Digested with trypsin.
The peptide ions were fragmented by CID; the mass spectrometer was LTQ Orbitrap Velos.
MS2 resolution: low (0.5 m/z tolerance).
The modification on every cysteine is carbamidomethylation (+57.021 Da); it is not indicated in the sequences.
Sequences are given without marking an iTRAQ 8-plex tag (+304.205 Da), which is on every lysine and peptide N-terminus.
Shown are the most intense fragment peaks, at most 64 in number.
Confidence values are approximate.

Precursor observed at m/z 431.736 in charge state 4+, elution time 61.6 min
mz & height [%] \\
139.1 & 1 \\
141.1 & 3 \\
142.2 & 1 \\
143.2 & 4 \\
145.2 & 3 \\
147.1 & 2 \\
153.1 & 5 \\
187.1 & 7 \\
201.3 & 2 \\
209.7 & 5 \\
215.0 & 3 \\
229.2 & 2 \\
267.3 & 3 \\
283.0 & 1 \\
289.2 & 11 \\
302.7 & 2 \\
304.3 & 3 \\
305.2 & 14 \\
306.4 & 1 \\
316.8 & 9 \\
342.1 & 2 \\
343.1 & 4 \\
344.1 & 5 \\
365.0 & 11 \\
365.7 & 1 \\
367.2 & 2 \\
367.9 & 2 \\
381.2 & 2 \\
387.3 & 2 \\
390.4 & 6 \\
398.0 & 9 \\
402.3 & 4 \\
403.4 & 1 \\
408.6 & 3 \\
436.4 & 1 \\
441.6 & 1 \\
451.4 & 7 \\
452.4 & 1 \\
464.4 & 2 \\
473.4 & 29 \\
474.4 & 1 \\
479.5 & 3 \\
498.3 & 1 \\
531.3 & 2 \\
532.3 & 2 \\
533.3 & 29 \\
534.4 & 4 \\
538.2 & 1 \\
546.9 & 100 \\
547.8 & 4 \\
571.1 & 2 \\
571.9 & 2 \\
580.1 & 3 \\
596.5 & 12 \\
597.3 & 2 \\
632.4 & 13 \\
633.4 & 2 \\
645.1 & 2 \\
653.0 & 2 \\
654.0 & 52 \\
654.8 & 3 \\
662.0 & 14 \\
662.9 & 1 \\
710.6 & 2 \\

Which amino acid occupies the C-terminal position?
R, that is, arginine.

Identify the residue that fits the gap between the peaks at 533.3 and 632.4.
Peak-to-peak difference 99.1; matches valine (V), residue mass 99.1.

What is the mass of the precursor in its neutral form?
The expression (m/z − 1.00728) × 4 evaluates to 1722.915 Da.

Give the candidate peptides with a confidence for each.
IDVFEREEIGGR - secure

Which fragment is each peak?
[(289.2, "y3"), (402.3, "y4"), (473.4, "y8²⁺"), (546.9, "y9²⁺"), (365.0, "y9³⁺"), (596.5, "y10²⁺"), (398.0, "y10³⁺"), (654.0, "y11²⁺"), (533.3, "b2"), (632.4, "b3"), (316.8, "b3²⁺"), (662.0, "b8²⁺"), (403.4, "y4 isotope"), (534.4, "b2 isotope"), (633.4, "b3 isotope")]

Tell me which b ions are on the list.
b2, b3 and b8.